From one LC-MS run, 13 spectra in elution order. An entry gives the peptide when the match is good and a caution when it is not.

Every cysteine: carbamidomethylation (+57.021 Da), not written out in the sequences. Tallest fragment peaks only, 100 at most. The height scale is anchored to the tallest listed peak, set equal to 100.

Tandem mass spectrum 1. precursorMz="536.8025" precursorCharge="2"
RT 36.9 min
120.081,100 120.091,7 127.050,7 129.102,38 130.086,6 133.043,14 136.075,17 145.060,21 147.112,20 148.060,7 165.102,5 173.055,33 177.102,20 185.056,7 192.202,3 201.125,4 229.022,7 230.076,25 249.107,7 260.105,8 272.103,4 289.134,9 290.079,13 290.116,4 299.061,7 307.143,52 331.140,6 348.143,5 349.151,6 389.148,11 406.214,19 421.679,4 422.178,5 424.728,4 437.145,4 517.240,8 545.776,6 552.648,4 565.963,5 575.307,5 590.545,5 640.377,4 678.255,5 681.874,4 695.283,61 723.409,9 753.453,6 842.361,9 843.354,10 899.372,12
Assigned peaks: {"y1 +E": 148.060, "y2 +T": 249.107, "b7": 640.377, "b8 +L": 753.453}
Match: KAANGVVLATE [0.90]
Protein match: Proteasome subunit alpha type-2 (PSMA2, P25787)
Position in protein: 39-49

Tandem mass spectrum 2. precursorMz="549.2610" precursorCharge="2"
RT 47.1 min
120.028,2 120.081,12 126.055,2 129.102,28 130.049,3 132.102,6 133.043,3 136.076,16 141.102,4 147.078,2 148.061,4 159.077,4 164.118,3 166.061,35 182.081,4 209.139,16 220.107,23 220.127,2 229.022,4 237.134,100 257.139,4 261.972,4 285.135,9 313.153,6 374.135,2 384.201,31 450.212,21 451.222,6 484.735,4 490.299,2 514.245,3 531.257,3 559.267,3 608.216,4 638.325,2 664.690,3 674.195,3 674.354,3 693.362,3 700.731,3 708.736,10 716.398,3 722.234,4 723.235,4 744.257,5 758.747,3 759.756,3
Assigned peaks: {"y1 +E": 148.061, "y5": 608.216, "b4": 490.299, "b6 +PE": 716.398, "y1-H2O": 130.049, "immonium F": 120.081}
Match: KTFLPEM(+15.99)SE [0.90]
Protein match: NADH dehydrogenase [ubiquinone] 1 alpha subcomplex subunit 10, mitochondrial (NDUFA10, O95299)
Position in protein: 243-251

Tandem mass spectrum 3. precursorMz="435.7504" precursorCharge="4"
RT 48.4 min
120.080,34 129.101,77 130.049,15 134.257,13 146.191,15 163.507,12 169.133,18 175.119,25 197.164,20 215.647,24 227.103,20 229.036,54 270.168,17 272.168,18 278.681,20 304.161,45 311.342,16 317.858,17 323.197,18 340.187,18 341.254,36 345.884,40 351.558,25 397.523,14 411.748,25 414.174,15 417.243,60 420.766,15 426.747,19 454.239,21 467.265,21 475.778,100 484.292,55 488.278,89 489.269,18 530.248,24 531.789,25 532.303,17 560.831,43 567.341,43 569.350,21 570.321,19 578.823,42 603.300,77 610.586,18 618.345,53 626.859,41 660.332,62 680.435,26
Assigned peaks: {"y2 +RE": 304.161, "y3 +L": 417.243, "y4 +A": 488.278, "y5 +D": 603.300, "y6 +G": 660.332, "y10 2+": 578.823, "b8 2+": 484.292, "b8 3+": 323.197, "b10 2+ +IG": 569.350, "b11 2+ +D": 626.859, "y1-H2O": 130.049, "y10-NH3 2+": 570.321, "b4-NH3": 454.239, "b7-NH3 2+": 411.748, "b8-NH3 2+": 475.778, "b10-NH3 2+": 560.831, "b11-NH3 2+": 618.345}
Match: KRGEIVRQIGDALRE [0.99]
Protein match: Alpha-aminoadipic semialdehyde dehydrogenase (ALDH7A1, P49419)
Position in protein: 109-123

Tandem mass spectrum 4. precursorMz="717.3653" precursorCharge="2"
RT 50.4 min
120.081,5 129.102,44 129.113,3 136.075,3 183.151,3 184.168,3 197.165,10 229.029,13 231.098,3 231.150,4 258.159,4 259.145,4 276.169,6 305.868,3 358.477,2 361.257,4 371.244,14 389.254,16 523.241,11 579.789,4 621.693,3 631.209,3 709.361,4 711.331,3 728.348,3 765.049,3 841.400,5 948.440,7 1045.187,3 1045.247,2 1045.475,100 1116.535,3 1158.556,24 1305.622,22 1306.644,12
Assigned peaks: {"y9": 1045.475, "y9 2+": 523.241, "y10 +L": 1158.556, "y10 2+": 579.789, "y11 +F": 1305.622, "b2 +KF": 276.169, "b3 +L": 389.254, "b2-H2O": 258.159, "b2-NH3": 259.145, "b3-H2O": 371.244, "a3": 361.257, "internal-TE": 231.098, "immonium F": 120.081, "immonium R": 129.113}
Match: KFLPTELREDEG [0.90]
Protein match: Talin-2 (TLN2, Q9Y4G6)
Position in protein: 2531-2542

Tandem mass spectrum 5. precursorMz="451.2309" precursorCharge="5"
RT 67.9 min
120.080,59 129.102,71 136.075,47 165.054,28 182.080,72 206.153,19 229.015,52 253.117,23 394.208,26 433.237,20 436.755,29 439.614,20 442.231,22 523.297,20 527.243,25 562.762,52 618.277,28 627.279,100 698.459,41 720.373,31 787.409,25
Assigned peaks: {"y9 2+": 527.243, "y10 2+ +A": 562.762, "y11 2+ +E": 627.279, "b7": 787.409, "b7 2+": 394.208, "y11-H2O 2+": 618.277, "b8-NH3 2+": 442.231, "immonium F": 120.080}
Match: KVKEGMNIVEAMERFGSRNG [0.60]

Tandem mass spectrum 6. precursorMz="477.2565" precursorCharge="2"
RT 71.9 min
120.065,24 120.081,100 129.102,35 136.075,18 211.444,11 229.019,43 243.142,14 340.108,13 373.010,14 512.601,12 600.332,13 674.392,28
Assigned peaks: {"y1 +T": 120.065, "b2 +KN": 243.142, "immonium F": 120.081}
Match: KNLPFSFT [0.90]

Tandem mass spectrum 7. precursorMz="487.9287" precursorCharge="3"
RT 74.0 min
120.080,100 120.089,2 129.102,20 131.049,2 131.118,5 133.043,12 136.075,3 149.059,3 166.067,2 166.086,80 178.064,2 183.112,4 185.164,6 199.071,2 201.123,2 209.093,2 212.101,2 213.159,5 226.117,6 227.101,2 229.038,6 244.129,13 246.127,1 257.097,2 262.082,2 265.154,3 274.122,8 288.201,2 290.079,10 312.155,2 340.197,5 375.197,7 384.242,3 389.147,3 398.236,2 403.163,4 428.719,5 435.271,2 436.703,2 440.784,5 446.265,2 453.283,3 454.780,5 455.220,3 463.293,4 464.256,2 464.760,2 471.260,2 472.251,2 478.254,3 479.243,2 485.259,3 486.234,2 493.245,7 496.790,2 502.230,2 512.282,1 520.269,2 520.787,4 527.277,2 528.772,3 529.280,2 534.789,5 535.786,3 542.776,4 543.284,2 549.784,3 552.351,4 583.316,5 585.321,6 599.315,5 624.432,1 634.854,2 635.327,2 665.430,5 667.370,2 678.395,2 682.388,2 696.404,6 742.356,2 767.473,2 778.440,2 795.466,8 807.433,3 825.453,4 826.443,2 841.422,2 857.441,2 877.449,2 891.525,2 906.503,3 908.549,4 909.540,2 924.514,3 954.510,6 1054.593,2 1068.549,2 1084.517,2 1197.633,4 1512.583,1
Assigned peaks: {"y1 +F": 166.086, "y2 +V": 265.154, "b2 +KD": 244.129, "b4 +PN": 455.220, "b5 +K": 583.316, "b6 +L": 696.404, "b7 +V": 795.466, "b7 2+": 398.236, "b8 +L": 908.549, "b8 2+": 454.780, "b9 2+ +C": 534.789, "b10 +E": 1197.633, "b10 2+": 599.315, "b2-H2O": 226.117, "b2-NH3": 227.101, "b6-H2O": 678.395, "b6-NH3 2+": 340.197, "b7-NH3": 778.440, "b8-NH3": 891.525, "b8-NH3 2+": 446.265, "a7": 767.473, "internal-LV-CO": 185.164, "internal-PN": 212.101, "internal-LV": 213.159, "internal-LC-CO": 246.127, "internal-CE-CO": 262.082, "internal-LC": 274.122, "internal-CE": 290.079, "internal-CEV": 389.147, "internal-LCE": 403.163, "internal-PNKL": 453.283, "internal-VLCE": 502.230, "internal-PNKLV": 552.351, "internal-PNKLVL": 665.430, "immonium F": 120.080, "immonium C(cam)": 133.043}
Match: KDPNKLVLCEVF [0.99]
Protein match: Glutamine synthetase (GLUL, P15104)
Position in protein: 91-102

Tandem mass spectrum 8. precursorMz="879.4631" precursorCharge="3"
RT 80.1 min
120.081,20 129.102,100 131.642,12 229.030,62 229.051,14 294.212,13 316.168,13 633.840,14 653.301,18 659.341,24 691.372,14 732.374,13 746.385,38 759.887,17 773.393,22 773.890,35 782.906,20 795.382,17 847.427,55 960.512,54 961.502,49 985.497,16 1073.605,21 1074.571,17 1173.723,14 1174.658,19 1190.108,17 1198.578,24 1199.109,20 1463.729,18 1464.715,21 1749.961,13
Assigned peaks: {"y6": 659.341, "y7 +S": 746.385, "y8 +T": 847.427, "y9 +L": 960.512, "y10 +I": 1073.605, "y11 +T": 1174.658, "y13 +CE": 1463.729, "y13 2+": 732.374, "b13-H2O 2+": 773.393, "b13-NH3 2+": 773.890}
Match: KIPQSHIQQICETILTSGENLAR [0.90]
Protein match: Glutathione S-transferase LANCL1 (LANCL1, O43813)
Position in protein: 173-195

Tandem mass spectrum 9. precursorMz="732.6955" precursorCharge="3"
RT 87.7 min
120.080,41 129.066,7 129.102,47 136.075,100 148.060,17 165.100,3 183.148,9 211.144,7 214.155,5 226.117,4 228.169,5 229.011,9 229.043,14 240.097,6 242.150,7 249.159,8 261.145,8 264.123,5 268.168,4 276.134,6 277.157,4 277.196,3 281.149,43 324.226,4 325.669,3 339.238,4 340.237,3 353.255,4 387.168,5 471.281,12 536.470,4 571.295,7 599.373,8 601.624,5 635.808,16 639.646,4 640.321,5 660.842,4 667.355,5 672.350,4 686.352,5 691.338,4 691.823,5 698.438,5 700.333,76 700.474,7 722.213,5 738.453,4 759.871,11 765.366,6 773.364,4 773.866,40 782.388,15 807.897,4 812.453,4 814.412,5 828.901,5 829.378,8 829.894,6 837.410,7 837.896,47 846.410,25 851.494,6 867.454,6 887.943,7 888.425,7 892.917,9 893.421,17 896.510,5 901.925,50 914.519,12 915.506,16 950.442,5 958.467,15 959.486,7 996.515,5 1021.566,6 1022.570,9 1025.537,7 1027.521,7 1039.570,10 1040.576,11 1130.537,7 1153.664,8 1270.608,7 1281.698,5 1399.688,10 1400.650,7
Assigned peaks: {"y2 +YV": 281.149, "b10 2+": 571.295, "b11 +E": 1270.608, "b11 2+": 635.808, "b12 2+ +E": 700.333, "b13 2+ +F": 773.866, "b14 2+ +Q": 837.896, "b15 2+ +Q": 901.925, "b16 2+ +L": 958.467, "b2-H2O": 226.117, "b12-NH3 2+": 691.823, "b14-NH3 2+": 829.378, "b15-H2O 2+": 892.917, "b15-NH3 2+": 893.421, "internal-QL-CO": 214.155, "internal-QL": 242.150, "internal-FQ": 276.134, "immonium F": 120.080, "immonium Y": 136.075}
Match: KDCPSGRLNLEEFQQLYV [0.90]
Protein match: Visinin-like protein 1 (VSNL1, P62760)
Position in protein: 36-53
Further peaks fit a co-eluting peptide: KIGPILDNSTLQSEVKPILE [z=3] - y1 148.060, y2 261.145, y4 471.281, y5 599.373, y6 698.438, b8 851.494, y8 914.519, b10 1039.570

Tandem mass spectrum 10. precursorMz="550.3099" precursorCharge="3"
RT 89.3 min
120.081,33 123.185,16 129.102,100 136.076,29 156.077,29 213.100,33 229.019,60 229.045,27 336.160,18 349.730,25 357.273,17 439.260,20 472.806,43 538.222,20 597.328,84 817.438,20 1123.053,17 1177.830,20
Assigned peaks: {"y1 +H": 156.077, "y2 +G": 213.100, "y4 +LL": 439.260, "y10 2+": 597.328}
Match: KLVDPQEMLRLLGH [0.90]
Protein match: NADPH:adrenodoxin oxidoreductase, mitochondrial (FDXR, P22570)
Position in protein: 478-491

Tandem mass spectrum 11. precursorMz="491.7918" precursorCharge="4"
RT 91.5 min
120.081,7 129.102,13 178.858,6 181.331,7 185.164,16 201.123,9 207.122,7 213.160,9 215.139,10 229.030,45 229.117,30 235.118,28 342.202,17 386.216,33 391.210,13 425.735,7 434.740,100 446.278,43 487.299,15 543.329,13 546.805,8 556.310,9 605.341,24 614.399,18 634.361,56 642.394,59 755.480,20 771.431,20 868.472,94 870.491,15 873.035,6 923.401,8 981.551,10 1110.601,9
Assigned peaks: {"y5": 487.299, "y6 +F": 634.361, "y7 +H": 771.431, "y7 2+": 386.216, "y8 +P": 868.472, "y8 2+": 434.740, "y9 +I": 981.551, "y10 +E": 1110.601, "y11 2+ +V": 605.341, "b4": 446.278, "b5 +P": 543.329, "b6 +V": 642.394, "b7 +I": 755.480, "y10-H2O 2+": 546.805, "a6": 614.399, "internal-VI-CO": 185.164, "internal-VE-CO": 201.123, "internal-PH-CO": 207.122, "internal-VI": 213.160, "internal-VE": 229.117, "internal-PH": 235.118, "internal-IVE": 342.202, "immonium F": 120.081}
Match: KFLGPVIVEIPHFAALRG [0.99]
Protein match: Ankyrin-2 (ANK2, Q01484)
Position in protein: 1072-1089

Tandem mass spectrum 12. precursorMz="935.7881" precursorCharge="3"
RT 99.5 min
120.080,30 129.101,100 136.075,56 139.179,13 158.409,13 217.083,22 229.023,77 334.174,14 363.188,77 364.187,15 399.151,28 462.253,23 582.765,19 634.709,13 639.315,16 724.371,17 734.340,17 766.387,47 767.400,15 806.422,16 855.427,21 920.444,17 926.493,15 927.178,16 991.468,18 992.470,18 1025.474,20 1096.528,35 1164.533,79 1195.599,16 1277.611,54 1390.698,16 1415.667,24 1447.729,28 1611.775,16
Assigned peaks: {"y3 +KES": 363.188, "y4 +V": 462.253, "y9": 1025.474, "y10 +A": 1096.528, "y11 +V": 1195.599, "y13 +GY": 1415.667, "b6": 766.387, "b10": 1164.533, "b10 2+": 582.765, "b11 +I": 1277.611, "b11 2+": 639.315, "b12 +I": 1390.698, "b13 +G": 1447.729, "b13 2+": 724.371, "b15 2+ +YV": 855.427, "y2-H2O": 217.083, "y8-H2O": 920.444, "internal-IGY": 334.174, "internal-PDAD": 399.151, "immonium F": 120.080, "immonium Y": 136.075}
Match: KAFYQQPDADIIGYVASEEAFVKES [0.90]
Protein match: Clathrin light chain B (CLTB, P09497)
Position in protein: 159-183

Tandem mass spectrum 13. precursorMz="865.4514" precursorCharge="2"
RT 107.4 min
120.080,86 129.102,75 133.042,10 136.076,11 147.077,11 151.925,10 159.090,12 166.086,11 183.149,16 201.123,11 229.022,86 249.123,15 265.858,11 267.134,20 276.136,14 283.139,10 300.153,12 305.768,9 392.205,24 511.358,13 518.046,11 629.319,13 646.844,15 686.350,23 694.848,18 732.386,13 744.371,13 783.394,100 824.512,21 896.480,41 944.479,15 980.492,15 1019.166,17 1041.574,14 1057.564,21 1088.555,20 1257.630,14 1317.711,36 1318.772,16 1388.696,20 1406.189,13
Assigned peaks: {"y1 +F": 166.086, "y2 +T": 267.134, "b5": 511.358, "b8 +EAL": 824.512, "b10 +CG": 1041.574, "b13 2+ +FQF": 732.386, "y2-H2O": 249.123, "internal-VEA": 300.153, "immonium F": 120.080, "immonium C(cam)": 133.042}
Match: KIGLVEALCGFQFTF [0.90]
Protein match: DnaJ homolog subfamily A member 2 (DNAJA2, O60884)
Position in protein: 272-286

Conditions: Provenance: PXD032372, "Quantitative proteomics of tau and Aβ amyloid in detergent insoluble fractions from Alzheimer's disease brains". The sample was prepared from Homo sapiens. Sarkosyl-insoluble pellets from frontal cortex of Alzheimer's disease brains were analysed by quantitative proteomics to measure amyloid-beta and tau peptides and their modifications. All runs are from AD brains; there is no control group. Sample details: material: frontal cortex; clinical group: Alzheimer's disease. Peptides were generated by digestion with Lys-N. The spectra come from Orbitrap Eclipse, and fragmentation was by HCD.